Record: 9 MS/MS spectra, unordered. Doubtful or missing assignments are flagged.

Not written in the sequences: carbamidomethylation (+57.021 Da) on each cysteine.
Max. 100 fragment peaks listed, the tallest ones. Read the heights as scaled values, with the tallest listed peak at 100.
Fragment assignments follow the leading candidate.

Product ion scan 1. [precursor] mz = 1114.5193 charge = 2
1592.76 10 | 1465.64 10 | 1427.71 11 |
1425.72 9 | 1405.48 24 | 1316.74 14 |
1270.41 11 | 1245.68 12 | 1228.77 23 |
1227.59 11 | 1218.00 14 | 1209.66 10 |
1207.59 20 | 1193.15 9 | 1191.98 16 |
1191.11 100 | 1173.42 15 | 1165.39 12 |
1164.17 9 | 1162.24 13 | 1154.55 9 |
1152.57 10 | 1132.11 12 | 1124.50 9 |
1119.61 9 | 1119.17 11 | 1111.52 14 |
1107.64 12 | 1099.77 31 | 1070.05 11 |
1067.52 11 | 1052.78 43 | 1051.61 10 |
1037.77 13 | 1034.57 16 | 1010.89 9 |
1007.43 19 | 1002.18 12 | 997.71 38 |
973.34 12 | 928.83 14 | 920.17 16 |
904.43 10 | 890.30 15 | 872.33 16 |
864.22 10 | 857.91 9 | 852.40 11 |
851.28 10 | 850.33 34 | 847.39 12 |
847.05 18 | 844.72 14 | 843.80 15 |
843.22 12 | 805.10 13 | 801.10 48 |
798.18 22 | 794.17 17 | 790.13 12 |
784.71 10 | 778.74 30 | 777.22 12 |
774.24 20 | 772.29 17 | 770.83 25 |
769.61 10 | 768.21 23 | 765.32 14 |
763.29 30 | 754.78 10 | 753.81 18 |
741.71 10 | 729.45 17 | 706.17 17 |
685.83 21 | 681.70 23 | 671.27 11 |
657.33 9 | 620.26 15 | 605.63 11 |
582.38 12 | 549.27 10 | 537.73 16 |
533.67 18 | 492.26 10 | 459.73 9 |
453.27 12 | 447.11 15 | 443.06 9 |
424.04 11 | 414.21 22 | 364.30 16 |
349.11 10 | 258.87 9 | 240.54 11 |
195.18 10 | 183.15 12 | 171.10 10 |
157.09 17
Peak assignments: nothing assigned
Ranked matches: no confident match
Measured neutral mass: 2227.024 Da

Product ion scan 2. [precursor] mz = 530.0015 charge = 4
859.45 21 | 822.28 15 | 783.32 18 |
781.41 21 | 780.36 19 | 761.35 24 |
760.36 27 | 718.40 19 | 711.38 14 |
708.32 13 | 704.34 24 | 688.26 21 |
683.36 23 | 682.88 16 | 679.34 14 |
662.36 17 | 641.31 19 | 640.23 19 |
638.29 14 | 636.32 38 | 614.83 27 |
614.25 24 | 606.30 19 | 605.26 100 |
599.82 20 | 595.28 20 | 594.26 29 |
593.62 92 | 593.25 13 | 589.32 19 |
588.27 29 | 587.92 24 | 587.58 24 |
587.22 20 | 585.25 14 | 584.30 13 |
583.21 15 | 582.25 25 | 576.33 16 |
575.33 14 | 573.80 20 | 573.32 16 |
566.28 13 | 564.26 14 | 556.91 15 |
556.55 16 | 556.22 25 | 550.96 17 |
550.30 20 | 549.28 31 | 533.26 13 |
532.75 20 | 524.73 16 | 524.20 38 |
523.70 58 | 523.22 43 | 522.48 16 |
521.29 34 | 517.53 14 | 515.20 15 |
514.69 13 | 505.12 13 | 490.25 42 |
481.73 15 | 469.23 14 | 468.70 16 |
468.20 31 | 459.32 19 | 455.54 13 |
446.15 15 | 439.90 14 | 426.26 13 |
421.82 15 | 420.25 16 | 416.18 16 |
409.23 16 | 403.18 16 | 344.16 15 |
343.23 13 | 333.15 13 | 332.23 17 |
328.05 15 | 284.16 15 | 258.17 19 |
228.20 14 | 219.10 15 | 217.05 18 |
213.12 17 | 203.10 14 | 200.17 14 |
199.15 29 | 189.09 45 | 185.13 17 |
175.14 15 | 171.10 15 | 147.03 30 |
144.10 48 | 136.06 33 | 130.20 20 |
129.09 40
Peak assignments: nothing assigned
Ranked matches: no confident match
Measured neutral mass: 2115.977 Da

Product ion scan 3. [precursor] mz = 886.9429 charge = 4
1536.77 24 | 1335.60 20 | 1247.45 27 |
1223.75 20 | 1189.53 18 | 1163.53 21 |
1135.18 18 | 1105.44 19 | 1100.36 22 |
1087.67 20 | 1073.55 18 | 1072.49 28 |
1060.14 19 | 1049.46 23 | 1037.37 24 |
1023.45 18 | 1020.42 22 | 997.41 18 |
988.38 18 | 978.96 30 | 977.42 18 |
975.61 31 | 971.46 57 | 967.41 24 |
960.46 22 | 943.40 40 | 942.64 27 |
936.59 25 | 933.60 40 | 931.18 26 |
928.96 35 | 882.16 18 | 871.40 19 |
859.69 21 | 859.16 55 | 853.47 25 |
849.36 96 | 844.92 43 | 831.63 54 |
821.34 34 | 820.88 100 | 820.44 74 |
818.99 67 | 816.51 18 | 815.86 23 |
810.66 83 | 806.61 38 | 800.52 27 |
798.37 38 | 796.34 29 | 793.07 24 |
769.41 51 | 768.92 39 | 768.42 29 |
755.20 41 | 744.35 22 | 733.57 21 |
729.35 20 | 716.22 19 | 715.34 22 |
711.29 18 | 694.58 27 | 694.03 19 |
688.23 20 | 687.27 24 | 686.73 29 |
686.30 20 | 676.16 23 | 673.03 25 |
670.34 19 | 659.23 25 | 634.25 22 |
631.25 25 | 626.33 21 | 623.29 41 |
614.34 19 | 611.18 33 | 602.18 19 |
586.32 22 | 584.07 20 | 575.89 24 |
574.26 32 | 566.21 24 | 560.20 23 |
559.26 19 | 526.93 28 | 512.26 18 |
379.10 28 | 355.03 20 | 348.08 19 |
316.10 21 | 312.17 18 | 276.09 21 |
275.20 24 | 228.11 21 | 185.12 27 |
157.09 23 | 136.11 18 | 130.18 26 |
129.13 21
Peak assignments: nothing assigned
Ranked matches: unidentified
Measured neutral mass: 3543.742 Da

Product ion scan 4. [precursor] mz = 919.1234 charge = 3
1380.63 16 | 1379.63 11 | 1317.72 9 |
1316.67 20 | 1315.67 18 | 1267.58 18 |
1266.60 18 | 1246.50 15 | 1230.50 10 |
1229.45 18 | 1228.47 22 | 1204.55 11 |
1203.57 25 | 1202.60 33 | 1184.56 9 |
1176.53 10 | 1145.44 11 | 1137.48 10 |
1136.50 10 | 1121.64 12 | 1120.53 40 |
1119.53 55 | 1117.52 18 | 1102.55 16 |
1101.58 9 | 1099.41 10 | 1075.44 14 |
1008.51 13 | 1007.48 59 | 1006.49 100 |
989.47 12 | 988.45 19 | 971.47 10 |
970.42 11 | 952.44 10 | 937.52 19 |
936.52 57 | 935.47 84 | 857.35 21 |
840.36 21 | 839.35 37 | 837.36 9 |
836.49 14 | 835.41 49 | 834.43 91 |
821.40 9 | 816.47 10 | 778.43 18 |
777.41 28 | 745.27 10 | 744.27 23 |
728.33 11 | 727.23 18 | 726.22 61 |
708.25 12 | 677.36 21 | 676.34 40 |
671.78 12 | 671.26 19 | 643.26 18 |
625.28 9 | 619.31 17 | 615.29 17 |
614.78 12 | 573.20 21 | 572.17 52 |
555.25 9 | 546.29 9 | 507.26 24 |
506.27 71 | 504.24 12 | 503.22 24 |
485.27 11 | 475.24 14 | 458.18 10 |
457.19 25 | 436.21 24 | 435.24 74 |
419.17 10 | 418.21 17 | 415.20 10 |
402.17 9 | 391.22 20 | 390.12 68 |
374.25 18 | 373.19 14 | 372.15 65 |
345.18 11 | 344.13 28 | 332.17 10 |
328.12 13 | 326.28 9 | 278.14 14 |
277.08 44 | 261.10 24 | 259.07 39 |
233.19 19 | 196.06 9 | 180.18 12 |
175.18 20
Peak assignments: nothing assigned
Ranked matches: no peptide assigned
Measured neutral mass: 2754.348 Da

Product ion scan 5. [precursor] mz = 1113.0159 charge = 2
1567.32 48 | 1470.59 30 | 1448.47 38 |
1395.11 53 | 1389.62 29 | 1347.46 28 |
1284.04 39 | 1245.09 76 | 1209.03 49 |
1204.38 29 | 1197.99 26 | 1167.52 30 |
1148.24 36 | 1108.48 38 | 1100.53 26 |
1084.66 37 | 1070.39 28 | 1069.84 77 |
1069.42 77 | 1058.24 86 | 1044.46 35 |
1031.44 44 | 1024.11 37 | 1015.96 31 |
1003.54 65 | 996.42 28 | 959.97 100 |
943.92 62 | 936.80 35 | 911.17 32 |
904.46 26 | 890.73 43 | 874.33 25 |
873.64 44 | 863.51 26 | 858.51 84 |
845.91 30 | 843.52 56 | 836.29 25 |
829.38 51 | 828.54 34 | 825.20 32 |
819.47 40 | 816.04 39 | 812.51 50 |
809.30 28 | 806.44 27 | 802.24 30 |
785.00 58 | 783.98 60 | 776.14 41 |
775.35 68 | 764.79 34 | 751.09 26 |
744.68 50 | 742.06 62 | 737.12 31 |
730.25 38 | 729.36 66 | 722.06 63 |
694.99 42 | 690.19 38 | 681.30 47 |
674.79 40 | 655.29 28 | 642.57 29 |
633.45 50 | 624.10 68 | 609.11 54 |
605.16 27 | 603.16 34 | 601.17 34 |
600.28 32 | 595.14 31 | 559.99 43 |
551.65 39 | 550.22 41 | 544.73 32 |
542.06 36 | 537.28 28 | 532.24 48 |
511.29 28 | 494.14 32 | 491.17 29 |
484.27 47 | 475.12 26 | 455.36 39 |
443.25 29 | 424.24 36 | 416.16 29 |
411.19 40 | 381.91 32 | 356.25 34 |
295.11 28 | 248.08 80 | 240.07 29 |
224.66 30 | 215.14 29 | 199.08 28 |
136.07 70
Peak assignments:
248.08 → y(2)
136.07 → imm. Y
532.24 → y(5)
605.16 → b(5)-NH3
904.46 → y(8)
475.12 → y(4)
Ranked matches:
- LYDDDGSLLNQSNEEGNITK [weak, 40%]
Measured neutral mass: 2224.017 Da

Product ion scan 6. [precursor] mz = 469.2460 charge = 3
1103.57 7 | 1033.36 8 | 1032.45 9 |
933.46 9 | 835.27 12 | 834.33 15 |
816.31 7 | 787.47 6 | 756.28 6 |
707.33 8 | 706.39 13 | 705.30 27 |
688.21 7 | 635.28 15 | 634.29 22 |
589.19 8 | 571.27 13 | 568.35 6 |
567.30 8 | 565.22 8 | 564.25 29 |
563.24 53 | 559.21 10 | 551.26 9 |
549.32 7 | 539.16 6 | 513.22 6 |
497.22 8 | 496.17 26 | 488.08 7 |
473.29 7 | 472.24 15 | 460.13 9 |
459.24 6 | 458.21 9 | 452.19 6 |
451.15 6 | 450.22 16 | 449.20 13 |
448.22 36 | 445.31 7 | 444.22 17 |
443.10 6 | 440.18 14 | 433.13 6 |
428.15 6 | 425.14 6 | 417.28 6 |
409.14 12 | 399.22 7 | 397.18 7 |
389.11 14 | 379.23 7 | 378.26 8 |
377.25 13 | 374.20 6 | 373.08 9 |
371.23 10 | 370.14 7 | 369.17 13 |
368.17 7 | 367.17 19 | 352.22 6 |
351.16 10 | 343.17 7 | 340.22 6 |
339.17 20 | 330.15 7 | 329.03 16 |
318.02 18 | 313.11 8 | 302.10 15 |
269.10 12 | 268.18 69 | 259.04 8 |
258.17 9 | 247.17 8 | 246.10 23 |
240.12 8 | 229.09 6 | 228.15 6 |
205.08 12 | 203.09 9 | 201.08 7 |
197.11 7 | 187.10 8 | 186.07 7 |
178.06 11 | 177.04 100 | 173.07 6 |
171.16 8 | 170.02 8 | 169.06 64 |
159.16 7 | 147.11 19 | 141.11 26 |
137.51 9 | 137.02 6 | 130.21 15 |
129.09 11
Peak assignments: nothing assigned
Ranked matches: no confident match
Measured neutral mass: 1404.716 Da

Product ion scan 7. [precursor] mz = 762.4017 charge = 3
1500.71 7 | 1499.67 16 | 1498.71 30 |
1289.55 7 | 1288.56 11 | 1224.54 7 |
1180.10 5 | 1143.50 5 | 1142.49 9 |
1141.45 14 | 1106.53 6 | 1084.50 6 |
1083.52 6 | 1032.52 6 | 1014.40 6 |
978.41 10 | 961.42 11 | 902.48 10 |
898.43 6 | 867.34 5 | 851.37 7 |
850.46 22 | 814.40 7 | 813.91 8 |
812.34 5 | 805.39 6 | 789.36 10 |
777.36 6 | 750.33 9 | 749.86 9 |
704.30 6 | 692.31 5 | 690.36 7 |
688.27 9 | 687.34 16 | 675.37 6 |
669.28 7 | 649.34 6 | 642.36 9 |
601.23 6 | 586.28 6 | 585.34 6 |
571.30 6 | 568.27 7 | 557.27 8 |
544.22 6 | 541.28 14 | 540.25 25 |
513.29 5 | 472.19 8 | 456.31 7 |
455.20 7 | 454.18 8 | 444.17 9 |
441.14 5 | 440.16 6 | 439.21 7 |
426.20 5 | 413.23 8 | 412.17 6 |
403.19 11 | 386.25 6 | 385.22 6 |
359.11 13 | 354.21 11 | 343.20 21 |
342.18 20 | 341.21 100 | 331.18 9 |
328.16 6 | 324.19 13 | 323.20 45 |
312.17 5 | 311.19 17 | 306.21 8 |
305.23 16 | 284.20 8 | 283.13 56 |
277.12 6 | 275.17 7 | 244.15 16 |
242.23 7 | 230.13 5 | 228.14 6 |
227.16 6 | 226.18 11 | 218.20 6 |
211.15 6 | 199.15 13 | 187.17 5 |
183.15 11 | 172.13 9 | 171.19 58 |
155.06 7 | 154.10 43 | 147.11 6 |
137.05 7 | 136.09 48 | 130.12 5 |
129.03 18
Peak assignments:
850.46 → b(8)-NH3
343.20 → a(3)
129.03 → y(1)-H2O
244.15 → y(2)
354.21 → b(3)-NH3
226.18 → y(2)-H2O
902.48 → y(8)
789.36 → y(7)
978.41 → b(17)++ or b(9)-NH3
642.36 → b(6)
331.18 → y(3)
444.17 → y(4)
557.27 → y(5)-H2O
690.36 → y(6)
851.37 → b(8)-NH3 iso1
242.23 → b(2)
147.11 → y(1)
426.20 → y(4)-H2O
692.31 → b(12)++
Ranked matches:
- LKEAVTPQQMQELVDMLSPK [very strong, 99%]
Formula: C99H169N25O32S2 | Calculated mass: 2284.1807 Da | Precursor mass error: +1.1 ppm | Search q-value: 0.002 | Measured neutral mass: 2284.183 Da

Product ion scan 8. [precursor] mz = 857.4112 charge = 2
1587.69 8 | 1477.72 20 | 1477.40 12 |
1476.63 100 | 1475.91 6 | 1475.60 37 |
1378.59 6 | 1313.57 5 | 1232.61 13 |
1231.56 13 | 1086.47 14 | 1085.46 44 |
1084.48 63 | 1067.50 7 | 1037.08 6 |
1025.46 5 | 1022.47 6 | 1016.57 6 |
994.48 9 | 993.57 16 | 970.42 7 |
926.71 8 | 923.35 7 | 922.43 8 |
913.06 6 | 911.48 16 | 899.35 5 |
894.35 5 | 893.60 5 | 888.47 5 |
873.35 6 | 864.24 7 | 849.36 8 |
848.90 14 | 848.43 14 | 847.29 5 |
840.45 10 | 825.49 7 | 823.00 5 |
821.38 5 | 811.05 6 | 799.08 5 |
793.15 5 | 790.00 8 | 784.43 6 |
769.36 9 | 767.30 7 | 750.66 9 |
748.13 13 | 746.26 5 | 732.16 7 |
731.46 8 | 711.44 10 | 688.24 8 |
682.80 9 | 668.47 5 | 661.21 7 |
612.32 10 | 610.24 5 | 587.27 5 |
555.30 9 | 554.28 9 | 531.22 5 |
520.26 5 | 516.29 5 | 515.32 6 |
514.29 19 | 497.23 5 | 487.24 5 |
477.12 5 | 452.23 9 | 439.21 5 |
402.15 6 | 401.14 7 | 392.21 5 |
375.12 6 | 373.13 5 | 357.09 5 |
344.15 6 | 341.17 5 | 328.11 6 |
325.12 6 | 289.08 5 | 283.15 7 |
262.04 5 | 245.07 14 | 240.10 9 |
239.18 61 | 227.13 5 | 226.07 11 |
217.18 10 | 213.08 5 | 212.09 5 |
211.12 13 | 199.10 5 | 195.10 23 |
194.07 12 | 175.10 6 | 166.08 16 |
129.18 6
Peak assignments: nothing assigned
Ranked matches: unknown
Measured neutral mass: 1712.808 Da

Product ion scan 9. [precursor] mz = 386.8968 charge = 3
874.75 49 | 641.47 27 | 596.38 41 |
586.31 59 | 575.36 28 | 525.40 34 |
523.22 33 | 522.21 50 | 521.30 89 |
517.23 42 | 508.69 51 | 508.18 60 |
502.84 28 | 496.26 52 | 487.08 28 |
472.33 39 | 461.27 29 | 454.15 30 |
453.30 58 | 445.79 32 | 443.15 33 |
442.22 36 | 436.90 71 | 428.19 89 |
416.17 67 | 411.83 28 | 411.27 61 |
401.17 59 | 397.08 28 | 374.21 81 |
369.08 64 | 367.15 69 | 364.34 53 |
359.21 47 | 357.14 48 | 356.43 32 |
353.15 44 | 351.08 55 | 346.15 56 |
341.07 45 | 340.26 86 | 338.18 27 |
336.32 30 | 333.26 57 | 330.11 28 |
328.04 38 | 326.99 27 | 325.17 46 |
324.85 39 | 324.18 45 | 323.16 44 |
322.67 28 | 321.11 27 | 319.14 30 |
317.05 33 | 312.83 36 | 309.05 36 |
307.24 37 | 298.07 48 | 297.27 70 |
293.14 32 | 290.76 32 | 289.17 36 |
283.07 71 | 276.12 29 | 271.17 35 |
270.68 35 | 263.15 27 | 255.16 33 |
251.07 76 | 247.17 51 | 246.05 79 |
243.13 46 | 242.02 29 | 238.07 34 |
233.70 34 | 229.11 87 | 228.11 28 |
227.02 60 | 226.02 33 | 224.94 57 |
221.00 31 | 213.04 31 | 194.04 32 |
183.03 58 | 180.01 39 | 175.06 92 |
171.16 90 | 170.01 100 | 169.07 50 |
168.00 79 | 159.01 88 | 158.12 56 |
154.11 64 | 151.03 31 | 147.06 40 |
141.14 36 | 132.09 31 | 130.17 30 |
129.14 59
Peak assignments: nothing assigned
Ranked matches: not identified
Measured neutral mass: 1157.669 Da

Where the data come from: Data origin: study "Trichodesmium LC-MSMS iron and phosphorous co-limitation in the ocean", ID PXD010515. Sampled organism(s): Trichodesmium erythraeum IMS101. Recorded for this sample: strain: IMS101. The peptides come from proteins digested with trypsin. The instrument in this experiment was Orbitrap Fusion. Fragments were measured at unit resolution, so match them within 0.5 m/z.